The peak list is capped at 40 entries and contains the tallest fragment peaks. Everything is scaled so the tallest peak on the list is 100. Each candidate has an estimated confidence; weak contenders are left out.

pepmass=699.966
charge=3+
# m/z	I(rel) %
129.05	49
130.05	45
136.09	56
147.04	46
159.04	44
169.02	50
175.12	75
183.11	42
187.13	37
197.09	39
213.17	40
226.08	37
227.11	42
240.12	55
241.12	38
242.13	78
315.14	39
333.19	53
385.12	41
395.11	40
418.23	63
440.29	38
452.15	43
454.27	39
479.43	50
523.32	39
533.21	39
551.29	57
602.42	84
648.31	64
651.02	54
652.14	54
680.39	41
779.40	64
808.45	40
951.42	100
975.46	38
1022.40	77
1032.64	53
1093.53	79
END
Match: (+42.01)-SGVS(+79.97)PVEQVAAGDMDDTAAR (95%)
Modifications: acetylation on the N-terminus and phosphorylation on S4; Elemental formula: C81H133N24O37PS; From protein: Dipeptidyl peptidase 9 (Dpp9, Q8BVG4); Taxon: Mus musculus; Order not shown by the fragments: S1-G2, V3-V9, G12-D13, T17-A19
Fragment annotation: 159.04 is a2; 175.12 is y1; 187.13 is b2; 418.23 is y4; 533.21 is y5; 551.29 is b6-H3PO4; 648.31 is y6; 779.40 is y7; 951.42 is y9; 1022.40 is y10; 1093.53 is y11

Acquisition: Sample origin: Mus musculus. Acquisition was done on Orbitrap Fusion Lumos. MS2 resolution: low (0.5 m/z tolerance).